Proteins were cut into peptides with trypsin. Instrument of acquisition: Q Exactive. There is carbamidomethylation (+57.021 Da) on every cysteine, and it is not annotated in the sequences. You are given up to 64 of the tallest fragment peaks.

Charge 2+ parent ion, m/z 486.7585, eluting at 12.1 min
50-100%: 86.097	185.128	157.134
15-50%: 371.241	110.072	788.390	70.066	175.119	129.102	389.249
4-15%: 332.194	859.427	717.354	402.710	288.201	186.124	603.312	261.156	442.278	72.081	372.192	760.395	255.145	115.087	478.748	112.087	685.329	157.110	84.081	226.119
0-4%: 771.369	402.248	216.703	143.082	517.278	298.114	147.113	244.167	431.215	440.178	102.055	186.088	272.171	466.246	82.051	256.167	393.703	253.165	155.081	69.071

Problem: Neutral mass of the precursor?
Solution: (m/z − 1.00728) × 2 = 971.502 Da.

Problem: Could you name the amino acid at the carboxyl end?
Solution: Lysine, written K.

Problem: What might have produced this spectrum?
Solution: {"IAANGDVANK": "confident, 99%"}

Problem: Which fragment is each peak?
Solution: 72.08 is immonium V; 84.08 is immonium K-NH3; 86.10 is immonium L/I; 115.09 is int(AA-CO); 129.10 is y1-H2O; 143.08 is int(AA); 147.11 is y1; 157.13 is a2; 185.13 is b2; 186.09 is int(AN); 256.17 is b3; 261.16 is y2; 332.19 is y3; 603.31 is y6; 717.35 is y7; 771.37 is y8-NH3; 788.39 is y8; 859.43 is y9

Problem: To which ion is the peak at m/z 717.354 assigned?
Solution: The ion observed at m/z 717.354 is y7. It represents the last 7 residues (NGDVANK), charge 1+.

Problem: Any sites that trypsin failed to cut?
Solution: It has none.

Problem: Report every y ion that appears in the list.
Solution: y1, y2, y3, y6, y7, y8 and y9.

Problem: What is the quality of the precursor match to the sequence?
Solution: Calculated m/z: 486.7591; error: -1.2 ppm.